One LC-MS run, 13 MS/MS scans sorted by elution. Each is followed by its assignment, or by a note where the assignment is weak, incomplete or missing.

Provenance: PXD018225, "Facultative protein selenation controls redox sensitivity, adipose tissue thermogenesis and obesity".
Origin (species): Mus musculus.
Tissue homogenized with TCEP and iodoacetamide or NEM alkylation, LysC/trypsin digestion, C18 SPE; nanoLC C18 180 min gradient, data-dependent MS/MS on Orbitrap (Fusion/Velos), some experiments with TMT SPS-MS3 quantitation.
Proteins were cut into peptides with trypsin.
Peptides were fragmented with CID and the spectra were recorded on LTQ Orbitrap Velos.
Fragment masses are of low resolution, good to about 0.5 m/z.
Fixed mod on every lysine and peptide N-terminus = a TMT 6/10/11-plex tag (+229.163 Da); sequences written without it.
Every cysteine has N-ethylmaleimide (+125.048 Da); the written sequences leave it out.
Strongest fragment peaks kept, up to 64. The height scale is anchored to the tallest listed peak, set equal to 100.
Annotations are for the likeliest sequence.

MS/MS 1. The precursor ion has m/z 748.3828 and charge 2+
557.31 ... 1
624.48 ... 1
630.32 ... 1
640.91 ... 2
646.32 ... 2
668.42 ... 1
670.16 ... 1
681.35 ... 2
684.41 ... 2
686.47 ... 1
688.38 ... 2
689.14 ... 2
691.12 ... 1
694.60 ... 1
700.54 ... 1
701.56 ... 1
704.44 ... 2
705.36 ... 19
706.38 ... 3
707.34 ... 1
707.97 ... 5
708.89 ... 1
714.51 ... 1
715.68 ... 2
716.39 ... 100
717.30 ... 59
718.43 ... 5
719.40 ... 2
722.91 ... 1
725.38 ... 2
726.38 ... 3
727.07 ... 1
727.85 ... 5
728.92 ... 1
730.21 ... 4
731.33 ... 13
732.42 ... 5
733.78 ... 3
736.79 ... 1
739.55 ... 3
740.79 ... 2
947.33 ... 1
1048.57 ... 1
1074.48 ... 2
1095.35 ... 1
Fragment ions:
705.36: b4
706.38: b4 iso1
739.55: prec-H2O^2
Sequence: QM[+15.9949]LSNQTSWR
Confidence: 90%
PTMs: oxidation on M2
Molecular formula: C60[13C]4H103N18[15N]O20S
Precursor error: +3.9 ppm
Share of listed intensity explained: 9%
Bonds covered: 1 of 9
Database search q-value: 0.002
Neutral mass: 1494.751 Da
Residues the ladder does not order: Q1-S4, N5-R10

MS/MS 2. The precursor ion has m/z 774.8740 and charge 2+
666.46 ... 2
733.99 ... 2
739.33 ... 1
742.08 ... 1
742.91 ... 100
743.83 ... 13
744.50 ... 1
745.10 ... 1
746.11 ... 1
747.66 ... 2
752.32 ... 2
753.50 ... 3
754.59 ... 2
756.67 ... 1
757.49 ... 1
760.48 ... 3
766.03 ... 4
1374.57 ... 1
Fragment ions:
766.03: prec-H2O^2
1374.57: b9
Sequence: AECM[+15.9949]LQQAER
Confidence: 60%
Neutral mass: 1547.733 Da

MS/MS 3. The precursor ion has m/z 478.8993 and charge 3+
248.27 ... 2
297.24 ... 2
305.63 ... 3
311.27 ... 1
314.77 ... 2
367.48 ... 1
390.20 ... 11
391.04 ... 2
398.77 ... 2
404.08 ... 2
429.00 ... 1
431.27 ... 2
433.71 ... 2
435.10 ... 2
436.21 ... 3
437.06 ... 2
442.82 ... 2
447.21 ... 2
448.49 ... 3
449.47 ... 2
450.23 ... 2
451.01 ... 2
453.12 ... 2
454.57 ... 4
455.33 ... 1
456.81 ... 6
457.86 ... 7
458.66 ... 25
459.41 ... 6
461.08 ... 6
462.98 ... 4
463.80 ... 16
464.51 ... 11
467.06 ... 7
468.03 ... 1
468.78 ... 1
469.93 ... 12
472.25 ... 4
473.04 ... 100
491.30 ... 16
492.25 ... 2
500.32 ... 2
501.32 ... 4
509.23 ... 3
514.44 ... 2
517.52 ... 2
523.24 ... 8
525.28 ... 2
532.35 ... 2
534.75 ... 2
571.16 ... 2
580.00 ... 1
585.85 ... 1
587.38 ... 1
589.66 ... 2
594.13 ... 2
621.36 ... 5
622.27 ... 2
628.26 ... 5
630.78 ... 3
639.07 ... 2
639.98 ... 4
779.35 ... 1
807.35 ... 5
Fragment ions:
314.77: y6^2
390.20: y4
391.04: y4 iso1
463.80: b4-H2O^2
491.30: y5
492.25: y5 iso1
523.24: b5^2
621.36: b2
622.27: b2 iso1
628.26: y6
630.78: b8^2
807.35: b3
Sequence: CYWHTGASR
Confidence: 99%
PTMs: only the fixed ones
Molecular formula: C61[13C]4H92N17[15N]O17S
Precursor error: +3.3 ppm
Share of listed intensity explained: 22%
Bonds covered: 5 of 8
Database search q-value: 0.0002
Neutral mass: 1433.676 Da
Residues the ladder does not order: C1-Y2, G6-S8

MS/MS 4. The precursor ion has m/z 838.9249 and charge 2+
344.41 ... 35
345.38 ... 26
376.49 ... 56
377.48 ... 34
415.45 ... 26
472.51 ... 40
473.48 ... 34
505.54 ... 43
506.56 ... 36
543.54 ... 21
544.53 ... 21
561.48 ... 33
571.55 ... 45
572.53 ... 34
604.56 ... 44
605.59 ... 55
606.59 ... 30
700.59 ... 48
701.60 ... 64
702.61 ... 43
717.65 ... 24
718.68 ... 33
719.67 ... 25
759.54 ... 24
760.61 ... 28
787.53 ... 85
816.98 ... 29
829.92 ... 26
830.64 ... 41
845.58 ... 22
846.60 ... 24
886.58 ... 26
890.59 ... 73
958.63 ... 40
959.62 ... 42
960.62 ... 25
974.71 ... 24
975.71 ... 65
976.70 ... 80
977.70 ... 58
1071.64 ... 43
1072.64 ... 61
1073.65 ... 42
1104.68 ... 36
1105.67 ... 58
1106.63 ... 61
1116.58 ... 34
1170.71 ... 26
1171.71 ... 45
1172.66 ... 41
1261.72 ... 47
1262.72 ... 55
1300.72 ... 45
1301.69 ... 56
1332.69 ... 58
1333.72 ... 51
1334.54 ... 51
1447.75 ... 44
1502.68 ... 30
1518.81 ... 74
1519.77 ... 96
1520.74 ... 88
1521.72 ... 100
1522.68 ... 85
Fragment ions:
543.54: a2 or y5-H2O
561.48: y5
571.55: b2
759.54: a4
787.53: b4
829.92: prec-H2O^2
886.58: b5
890.59: y8
1106.63: y10
1116.58: b7
1332.69: b9
1333.72: b9 iso1
Sequence: LCTDVTESEVAR
Confidence: 99%
PTMs: only the fixed ones
Molecular formula: C67[13C]4H118N17[15N]O26S
Precursor error: +3.7 ppm
Share of listed intensity explained: 19%
Bonds covered: 5 of 11
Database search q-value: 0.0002
Neutral mass: 1675.835 Da
Residues the ladder does not order: L1-C2, T3-D4, T6-E7, S8-E9, V10-R12

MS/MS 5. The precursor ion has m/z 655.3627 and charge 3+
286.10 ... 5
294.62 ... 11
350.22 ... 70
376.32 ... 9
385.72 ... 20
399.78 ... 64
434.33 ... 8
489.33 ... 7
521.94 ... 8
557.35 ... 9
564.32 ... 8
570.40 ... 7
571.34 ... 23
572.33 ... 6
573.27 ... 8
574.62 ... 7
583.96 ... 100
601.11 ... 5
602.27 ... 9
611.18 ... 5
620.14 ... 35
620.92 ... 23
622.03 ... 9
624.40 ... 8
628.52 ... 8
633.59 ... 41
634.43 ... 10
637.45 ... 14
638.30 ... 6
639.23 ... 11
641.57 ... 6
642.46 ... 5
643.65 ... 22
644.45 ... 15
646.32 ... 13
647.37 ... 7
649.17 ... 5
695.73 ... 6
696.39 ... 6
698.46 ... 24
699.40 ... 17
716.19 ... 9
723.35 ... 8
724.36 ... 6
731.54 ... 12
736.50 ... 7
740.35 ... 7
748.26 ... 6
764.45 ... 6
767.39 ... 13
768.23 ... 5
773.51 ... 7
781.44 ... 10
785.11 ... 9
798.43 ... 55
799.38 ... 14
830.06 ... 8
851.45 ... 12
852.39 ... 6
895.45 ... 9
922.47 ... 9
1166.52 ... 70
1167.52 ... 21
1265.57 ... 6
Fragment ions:
350.22: b4^2
399.78: b5^2
434.33: b2
521.94: b7^2
557.35: b8^2
564.32: y4
571.34: b3
572.33: b3 iso1
583.96: y10^2
624.40: y11-H2O^2
633.59: y11^2
646.32: y5-NH3
647.37: y5-NH3 iso1
764.45: y6
781.44: b5-NH3
798.43: b5
799.38: b5 iso1
851.45: y7
852.39: y7 iso1
895.45: b6 or b14^2
922.47: y8
1166.52: y10
1167.52: y10 iso1
1265.57: y11
Sequence: GFHQVPFASTVFIER
Confidence: 99%
PTMs: only the fixed ones
Molecular formula: C90[13C]4H139N22[15N]O23
Precursor error: +7.3 ppm
Share of listed intensity explained: 59%
Bonds covered: 8 of 14
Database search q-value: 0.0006
Neutral mass: 1963.066 Da
Residues the ladder does not order: G1-F2, P6-F7, T10-V11, F12-R15

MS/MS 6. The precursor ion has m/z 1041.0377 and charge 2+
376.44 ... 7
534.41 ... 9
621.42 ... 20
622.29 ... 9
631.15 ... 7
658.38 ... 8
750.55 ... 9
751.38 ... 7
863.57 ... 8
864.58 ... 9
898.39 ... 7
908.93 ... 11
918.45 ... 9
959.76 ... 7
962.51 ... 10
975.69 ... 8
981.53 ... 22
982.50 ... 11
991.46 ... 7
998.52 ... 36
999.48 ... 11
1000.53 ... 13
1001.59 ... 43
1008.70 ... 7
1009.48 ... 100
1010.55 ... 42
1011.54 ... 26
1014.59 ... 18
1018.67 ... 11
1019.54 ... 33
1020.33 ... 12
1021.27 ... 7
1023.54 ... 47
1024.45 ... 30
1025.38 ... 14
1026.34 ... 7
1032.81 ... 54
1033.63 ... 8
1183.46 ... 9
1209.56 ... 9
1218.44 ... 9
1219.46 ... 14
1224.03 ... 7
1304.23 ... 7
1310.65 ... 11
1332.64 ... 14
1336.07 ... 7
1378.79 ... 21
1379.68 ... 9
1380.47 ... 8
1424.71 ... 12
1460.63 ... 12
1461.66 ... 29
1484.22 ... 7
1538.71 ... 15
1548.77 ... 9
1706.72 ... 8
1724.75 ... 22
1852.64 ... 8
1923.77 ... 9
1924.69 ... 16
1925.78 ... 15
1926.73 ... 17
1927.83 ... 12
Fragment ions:
376.44: y1
534.41: y3
621.42: y4
622.29: y4 iso1
658.38: b3
750.55: y5
863.57: y6
1000.53: b5
1010.55: y7
1011.54: y7 iso1
1218.44: b7
1460.63: b9
1706.72: y12-NH3
Sequence: QWNNCAFLESSAK
Confidence: 99%
PTMs: only the fixed ones
Molecular formula: C87[13C]8H143N21[15N]2O27S
Precursor error: +7.4 ppm
Share of listed intensity explained: 18%
Bonds covered: 8 of 12
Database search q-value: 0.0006
Neutral mass: 2080.061 Da
Residues the ladder does not order: Q1-N3, N4-C5, S11-A12

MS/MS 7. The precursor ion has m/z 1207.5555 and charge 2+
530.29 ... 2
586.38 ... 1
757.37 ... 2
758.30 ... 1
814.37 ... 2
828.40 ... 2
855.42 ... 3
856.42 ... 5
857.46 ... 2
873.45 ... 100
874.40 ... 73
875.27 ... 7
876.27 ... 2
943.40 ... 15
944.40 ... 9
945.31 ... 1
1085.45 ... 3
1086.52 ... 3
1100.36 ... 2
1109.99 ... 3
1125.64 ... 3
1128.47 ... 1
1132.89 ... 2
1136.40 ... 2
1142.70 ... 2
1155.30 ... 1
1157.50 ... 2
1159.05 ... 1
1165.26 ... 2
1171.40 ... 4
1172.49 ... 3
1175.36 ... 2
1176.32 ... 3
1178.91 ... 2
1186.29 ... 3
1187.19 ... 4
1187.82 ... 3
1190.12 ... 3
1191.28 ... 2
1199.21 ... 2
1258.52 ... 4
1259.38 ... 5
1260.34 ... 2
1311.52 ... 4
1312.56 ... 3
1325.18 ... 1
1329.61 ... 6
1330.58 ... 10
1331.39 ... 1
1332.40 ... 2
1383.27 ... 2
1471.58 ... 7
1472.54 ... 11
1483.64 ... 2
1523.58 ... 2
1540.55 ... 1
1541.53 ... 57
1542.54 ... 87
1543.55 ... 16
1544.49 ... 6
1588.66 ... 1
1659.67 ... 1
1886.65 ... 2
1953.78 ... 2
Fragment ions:
855.42: y8-H2O
856.42: y8-NH3
857.46: y8-NH3 iso1
873.45: y8
943.40: b6
944.40: b6 iso1
1085.45: y10
1171.40: b7
1172.49: b7 iso1
1258.52: b8
1311.52: b9-H2O
1312.56: b9-H2O iso1
1329.61: b9
1471.58: y13
1541.53: b11
Sequence: AEVCADCSAPDPGWASISR
Confidence: 90%
PTMs: only the fixed ones
Molecular formula: C100[13C]4H157N26[15N]O35S2
Precursor error: +3.4 ppm
Share of listed intensity explained: 43%
Bonds covered: 5 of 18
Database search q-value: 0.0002
Neutral mass: 2413.096 Da
Residues the ladder does not order: A1-D6, P10-D11, P12-R19

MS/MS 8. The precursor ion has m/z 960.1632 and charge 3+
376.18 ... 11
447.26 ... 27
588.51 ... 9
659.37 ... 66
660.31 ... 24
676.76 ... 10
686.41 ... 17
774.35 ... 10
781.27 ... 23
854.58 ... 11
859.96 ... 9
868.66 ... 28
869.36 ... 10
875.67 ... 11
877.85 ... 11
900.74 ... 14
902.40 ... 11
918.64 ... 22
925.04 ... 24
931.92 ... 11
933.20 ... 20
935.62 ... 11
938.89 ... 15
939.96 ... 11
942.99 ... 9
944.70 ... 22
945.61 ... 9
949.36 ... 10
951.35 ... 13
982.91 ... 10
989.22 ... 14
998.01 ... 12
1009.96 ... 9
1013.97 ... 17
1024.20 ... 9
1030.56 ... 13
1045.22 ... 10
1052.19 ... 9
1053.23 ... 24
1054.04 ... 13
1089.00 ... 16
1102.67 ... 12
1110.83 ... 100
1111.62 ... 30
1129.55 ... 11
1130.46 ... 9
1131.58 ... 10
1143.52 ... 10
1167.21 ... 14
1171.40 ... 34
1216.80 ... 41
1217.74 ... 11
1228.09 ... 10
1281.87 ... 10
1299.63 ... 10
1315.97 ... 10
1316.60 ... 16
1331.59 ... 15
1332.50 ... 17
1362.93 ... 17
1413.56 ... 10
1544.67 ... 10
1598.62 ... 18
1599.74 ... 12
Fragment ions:
376.18: y1
447.26: y2
659.37: y4
660.31: y4 iso1
676.76: y10^2
686.41: b3
774.35: y5
868.66: b13^2
875.67: y14^2
902.40: y6
925.04: b14^2
933.20: y15^2
989.22: b15^2
1030.56: y7
1053.23: b16^2
1110.83: b17^2
1129.55: b7
1130.46: b7 iso1
1143.52: y8
1216.80: b19^2
1299.63: b9
1598.62: b12
1599.74: b12 iso1
Sequence: ICDQISDAVLDAHLQQDPDAK
Confidence: 99%
PTMs: only the fixed ones
Molecular formula: C118[13C]8H202N30[15N]2O42S
Precursor error: +3.2 ppm
Share of listed intensity explained: 48%
Bonds covered: 13 of 20
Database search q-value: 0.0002
Neutral mass: 2877.468 Da
Residues the ladder does not order: I1-D3, Q4-S6, A8-V9, L10-D11, P18-D19

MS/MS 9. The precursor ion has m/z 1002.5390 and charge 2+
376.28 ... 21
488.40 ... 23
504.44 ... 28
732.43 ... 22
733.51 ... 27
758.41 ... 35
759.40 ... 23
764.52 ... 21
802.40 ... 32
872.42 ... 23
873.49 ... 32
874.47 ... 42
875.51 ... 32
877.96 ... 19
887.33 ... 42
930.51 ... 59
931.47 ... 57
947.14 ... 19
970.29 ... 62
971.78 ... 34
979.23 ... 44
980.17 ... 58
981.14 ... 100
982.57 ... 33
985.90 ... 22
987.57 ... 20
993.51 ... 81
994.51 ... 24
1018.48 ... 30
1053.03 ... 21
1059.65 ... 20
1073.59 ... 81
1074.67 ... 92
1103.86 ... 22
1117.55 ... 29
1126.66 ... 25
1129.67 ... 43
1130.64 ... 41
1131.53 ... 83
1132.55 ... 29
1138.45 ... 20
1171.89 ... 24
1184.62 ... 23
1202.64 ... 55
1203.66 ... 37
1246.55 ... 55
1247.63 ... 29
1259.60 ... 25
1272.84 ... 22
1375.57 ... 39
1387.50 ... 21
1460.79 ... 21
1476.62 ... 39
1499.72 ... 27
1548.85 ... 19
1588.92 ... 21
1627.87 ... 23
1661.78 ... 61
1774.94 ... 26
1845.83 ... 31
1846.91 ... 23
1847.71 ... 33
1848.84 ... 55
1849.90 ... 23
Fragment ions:
488.40: y4
758.41: b5
759.40: b5 iso1
873.49: y7
887.33: b6
993.51: prec-H2O^2
1018.48: b7
1117.55: y9
1131.53: b8
1132.55: b8 iso1
1246.55: y10
1247.63: y10 iso1
1259.60: b9
1375.57: y11
1387.50: b10
1476.62: y12
1499.72: b11-NH3
1661.78: y14
Sequence: LNATEEMLQQELLSR
Confidence: 99%
PTMs: only the fixed ones
Molecular formula: C82[13C]4H147N22[15N]O29S
Precursor error: +3.7 ppm
Share of listed intensity explained: 31%
Bonds covered: 10 of 14
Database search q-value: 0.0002
Neutral mass: 2003.063 Da
Residues the ladder does not order: N2-A3, L12-R15

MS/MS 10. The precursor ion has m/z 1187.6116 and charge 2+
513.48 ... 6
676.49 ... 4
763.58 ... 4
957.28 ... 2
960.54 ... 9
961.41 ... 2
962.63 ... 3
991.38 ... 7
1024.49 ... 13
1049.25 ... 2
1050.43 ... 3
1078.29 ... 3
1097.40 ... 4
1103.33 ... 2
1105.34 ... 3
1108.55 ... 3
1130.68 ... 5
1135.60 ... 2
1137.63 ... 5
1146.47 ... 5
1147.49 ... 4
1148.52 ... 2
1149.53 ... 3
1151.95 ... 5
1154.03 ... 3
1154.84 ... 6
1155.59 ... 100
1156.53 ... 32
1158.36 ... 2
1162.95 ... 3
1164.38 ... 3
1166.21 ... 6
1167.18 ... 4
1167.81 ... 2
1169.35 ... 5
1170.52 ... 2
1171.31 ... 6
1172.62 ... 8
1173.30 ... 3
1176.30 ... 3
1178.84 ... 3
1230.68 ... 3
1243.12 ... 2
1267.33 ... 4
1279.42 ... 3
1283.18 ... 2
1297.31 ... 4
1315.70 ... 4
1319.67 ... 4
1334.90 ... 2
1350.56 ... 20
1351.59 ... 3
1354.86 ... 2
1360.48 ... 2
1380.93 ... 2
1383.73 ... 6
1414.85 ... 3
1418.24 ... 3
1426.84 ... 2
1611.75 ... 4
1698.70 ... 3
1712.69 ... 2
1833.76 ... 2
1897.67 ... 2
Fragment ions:
513.48: b3
676.49: b4
763.58: b5
991.38: b6
1024.49: y7
1350.56: b9
1351.59: b9 iso1
1383.73: y10
1611.75: y11
1698.70: y12
Sequence: IAVYSCPFDGM[+15.9949]ITETK
Confidence: 90%
PTMs: oxidation on M11
Molecular formula: C101[13C]8H170N20[15N]2O32S2
Precursor error: +3.6 ppm
Share of listed intensity explained: 19%
Bonds covered: 5 of 15
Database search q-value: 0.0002
Neutral mass: 2373.209 Da
Residues the ladder does not order: I1-V3, P7-D9, G10-K16

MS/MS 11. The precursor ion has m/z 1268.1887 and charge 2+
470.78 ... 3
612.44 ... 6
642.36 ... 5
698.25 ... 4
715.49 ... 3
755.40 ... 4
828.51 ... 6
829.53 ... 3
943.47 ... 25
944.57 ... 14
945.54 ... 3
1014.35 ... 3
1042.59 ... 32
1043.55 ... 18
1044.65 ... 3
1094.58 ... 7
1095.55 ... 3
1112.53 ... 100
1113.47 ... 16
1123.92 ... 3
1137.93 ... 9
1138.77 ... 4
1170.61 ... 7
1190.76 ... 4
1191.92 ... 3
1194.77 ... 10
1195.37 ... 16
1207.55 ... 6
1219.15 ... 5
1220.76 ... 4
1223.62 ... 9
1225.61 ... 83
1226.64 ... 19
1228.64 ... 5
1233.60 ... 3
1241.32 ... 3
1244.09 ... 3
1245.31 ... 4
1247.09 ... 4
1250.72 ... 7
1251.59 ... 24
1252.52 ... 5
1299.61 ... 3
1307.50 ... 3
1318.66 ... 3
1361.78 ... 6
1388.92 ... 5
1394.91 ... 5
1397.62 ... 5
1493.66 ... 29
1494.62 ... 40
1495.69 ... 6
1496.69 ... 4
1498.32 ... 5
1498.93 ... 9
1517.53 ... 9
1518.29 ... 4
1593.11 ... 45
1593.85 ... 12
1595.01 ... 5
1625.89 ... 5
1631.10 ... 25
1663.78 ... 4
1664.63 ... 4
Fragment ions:
715.49: b4
828.51: b5
829.53: b5 iso1
943.47: b6
944.57: b6 iso1
1042.59: b7
1043.55: b7 iso1
1225.61: y9-NH3
1226.64: y9-NH3 iso1
1299.61: y10
1493.66: y12
Sequence: IMQLLDVPPGEESGGYMIK
Confidence: 90%
PTMs: only the fixed ones
Molecular formula: C108[13C]8H189N23[15N]2O33S2
Precursor error: +3.9 ppm
Share of listed intensity explained: 32%
Bonds covered: 5 of 18
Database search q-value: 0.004
Neutral mass: 2534.363 Da
Residues the ladder does not order: I1-L4, G10-K19

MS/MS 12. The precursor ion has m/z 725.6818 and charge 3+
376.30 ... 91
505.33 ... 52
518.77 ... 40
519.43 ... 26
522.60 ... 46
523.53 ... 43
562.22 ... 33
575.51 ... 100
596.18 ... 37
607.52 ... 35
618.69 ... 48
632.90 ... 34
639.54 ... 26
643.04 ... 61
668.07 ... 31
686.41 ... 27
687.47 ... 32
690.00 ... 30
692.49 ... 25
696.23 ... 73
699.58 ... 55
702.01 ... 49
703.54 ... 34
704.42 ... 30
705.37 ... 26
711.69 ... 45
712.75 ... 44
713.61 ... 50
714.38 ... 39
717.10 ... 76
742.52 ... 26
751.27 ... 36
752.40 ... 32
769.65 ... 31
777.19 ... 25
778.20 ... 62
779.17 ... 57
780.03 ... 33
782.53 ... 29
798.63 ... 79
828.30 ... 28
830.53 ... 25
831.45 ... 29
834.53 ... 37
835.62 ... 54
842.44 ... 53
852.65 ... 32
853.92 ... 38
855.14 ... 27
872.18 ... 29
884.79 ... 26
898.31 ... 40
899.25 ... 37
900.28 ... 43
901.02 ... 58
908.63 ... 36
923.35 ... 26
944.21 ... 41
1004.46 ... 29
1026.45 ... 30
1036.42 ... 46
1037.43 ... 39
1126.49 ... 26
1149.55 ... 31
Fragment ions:
575.51: b7^2
639.54: b8^2
751.27: y6
777.19: b10^2
898.31: y7
908.63: b12^2
923.35: b5
944.21: b13^2
1026.45: y8
1036.42: b6
1149.55: b7
Sequence: YGMNCLIQFEDFANR
Confidence: 90%
PTMs: only the fixed ones
Molecular formula: C94[13C]4H144N23[15N]O28S2
Precursor error: +5.0 ppm
Share of listed intensity explained: 17%
Bonds covered: 8 of 14
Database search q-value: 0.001
Neutral mass: 2174.024 Da
Residues the ladder does not order: Y1-C5, D11-F12, N14-R15

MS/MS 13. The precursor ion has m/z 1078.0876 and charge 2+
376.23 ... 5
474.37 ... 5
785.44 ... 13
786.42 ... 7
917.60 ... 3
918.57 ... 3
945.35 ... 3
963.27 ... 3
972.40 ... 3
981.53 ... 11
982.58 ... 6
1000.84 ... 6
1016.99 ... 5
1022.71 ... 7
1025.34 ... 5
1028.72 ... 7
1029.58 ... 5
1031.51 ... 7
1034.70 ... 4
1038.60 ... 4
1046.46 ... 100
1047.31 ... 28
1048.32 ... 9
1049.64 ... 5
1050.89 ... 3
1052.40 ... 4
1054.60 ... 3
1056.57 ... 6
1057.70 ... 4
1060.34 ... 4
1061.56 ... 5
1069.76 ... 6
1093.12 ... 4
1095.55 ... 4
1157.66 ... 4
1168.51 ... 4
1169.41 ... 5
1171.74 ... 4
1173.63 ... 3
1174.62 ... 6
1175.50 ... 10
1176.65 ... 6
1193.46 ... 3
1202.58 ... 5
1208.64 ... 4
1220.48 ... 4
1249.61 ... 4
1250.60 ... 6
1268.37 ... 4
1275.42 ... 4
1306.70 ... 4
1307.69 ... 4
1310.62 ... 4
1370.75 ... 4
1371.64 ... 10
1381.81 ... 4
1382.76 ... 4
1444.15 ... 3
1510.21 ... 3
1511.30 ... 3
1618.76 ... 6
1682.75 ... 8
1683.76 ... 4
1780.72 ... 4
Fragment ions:
376.23: y1
785.44: y4 or b5
981.53: y6
982.58: y6 iso1
1061.56: b7
1174.62: b8
Sequence: MLPVDEFLPVM[+15.9949]FDK
Confidence: 90%
PTMs: oxidation on M11
Molecular formula: C95[13C]8H161N17[15N]2O26S2
Precursor error: +4.4 ppm
Share of listed intensity explained: 11%
Bonds covered: 3 of 13
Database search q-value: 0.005
Neutral mass: 2154.161 Da
Residues the ladder does not order: M1-F7, P9-D13